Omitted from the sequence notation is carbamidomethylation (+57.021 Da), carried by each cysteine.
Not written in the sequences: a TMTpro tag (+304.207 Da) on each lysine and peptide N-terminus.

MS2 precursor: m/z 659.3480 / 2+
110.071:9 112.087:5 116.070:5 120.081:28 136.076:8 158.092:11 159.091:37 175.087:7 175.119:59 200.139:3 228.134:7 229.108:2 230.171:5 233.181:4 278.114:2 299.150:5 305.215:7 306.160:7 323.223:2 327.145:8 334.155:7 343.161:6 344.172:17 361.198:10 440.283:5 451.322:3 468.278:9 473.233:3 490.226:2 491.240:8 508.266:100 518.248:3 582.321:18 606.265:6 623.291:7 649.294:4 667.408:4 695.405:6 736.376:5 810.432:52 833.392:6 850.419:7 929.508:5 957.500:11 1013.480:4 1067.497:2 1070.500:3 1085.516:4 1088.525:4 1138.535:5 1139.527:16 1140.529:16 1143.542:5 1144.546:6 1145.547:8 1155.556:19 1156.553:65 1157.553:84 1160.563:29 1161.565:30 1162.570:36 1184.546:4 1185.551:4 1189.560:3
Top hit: YNLDFWR
Confidence in the match: very strong
Not ruled out: none found
Modified residues: only the fixed ones
Error: -1.8 ppm
Bond coverage: 6 of 6
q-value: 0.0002
From protein: GDP-L-fucose synthase (GFUS, Q13630)
Protein's organism: Homo sapiens
Precursor neutral mass: 1316.681 Da
Fragment ions: 112.09 imm R-NH3, 120.08 imm F, 136.08 imm Y, 158.09 y1-NH3, 159.09 imm W, 175.12 y1, 200.14 NL-CO internal, 228.13 NL internal, 305.22 whole tag, 306.16 FW-CO internal, 334.16 FW internal, 343.16 NLD internal, 344.17 y2-NH3, 361.20 y2, 440.28 a1, 468.28 b1, 490.23 NLDF internal, 491.24 y3-NH3, 508.27 y3, 582.32 b2, 606.27 y4-NH3, 623.29 y4, 667.41 a3, 695.41 b3, 736.38 y5, 810.43 b4, 833.39 y6-NH3, 850.42 y6, 929.51 a5, 957.50 b5

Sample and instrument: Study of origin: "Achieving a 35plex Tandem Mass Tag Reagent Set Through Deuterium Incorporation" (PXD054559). The sample was taken from Homo sapiens. Sample conditions: material: cells. The peptides result from digestion with trypsin. Fragment ions were generated by HCD.